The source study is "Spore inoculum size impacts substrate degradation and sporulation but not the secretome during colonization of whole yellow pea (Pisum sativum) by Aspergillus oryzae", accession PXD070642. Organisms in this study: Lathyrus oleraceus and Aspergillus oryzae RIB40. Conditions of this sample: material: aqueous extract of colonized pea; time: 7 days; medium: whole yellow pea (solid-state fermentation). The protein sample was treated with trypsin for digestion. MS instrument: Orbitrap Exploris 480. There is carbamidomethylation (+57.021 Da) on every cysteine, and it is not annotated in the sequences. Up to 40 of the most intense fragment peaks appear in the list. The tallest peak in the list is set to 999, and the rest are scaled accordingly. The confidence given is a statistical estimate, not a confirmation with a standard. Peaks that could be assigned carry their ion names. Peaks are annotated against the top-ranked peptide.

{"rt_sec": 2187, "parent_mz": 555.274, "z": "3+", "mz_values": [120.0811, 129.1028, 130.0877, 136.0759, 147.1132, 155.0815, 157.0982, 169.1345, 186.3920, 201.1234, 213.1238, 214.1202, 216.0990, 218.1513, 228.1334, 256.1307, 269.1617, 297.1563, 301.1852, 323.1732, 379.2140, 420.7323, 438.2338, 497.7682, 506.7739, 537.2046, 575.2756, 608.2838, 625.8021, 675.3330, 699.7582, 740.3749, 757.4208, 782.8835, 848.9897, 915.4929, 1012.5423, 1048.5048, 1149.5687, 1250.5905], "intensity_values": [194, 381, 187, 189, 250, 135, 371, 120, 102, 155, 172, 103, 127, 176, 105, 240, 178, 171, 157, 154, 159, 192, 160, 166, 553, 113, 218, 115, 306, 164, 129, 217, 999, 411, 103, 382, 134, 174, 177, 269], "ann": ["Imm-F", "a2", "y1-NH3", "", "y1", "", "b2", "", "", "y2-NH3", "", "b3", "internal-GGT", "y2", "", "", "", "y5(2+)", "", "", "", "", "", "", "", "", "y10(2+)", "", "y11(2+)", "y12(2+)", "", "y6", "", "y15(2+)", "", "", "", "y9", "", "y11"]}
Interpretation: VGGTVTTGNHFNAW[+3.9949]AK
Posterior probability: 75%